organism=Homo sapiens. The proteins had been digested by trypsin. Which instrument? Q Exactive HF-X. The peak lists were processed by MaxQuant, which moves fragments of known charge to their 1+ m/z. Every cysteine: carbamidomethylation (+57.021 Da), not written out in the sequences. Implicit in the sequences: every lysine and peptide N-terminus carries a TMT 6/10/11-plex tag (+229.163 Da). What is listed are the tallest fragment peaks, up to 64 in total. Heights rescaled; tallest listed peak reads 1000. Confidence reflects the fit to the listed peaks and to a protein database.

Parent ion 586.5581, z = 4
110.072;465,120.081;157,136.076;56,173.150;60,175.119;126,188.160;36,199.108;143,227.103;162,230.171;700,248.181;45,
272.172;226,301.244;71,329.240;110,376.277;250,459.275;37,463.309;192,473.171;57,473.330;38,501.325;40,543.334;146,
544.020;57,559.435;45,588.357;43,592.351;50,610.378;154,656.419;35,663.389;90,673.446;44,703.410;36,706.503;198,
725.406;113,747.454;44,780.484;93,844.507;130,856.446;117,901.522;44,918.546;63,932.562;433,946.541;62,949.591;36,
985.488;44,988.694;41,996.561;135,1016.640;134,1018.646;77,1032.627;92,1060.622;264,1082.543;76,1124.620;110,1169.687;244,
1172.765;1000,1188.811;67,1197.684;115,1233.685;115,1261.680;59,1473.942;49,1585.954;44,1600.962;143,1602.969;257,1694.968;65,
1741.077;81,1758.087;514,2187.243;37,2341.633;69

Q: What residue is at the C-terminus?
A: K = lysine.

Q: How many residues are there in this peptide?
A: 13 residues long.

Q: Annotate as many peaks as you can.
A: {"110.072": "Imm-H", "120.081": "Imm-F", "230.171": "intact tag", "376.277": "y1", "463.309": "y2", "473.171": "int PEMD", "559.435": "a1", "610.378": "y3", "706.503": "a2", "725.406": "y4", "856.446": "y5", "932.562": "b4-CH4SO", "985.488": "y6", "996.561": "b4", "1060.622": "b5-CH4SO", "1082.543": "y7", "1124.620": "b5", "1197.684": "b6-CH4SO", "1233.685": "a6", "1261.680": "b6"}

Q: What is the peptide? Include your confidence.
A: KFM[Oxidation]DQHPEMDFSK
Certainty: 0.99

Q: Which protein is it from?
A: Nuclear migration protein nudC (NUDC, Q9Y266), residues 315 to 327.

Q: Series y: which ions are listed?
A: y1, y2, y3, y4, y5, y6 and y7.

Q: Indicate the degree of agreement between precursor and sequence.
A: The computed m/z is 586.5575; the error is therefore +1.1 ppm.

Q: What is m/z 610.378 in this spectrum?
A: Assignment for m/z 610.378: y3, i.e. the last 3 residues (FSK), charge 1+.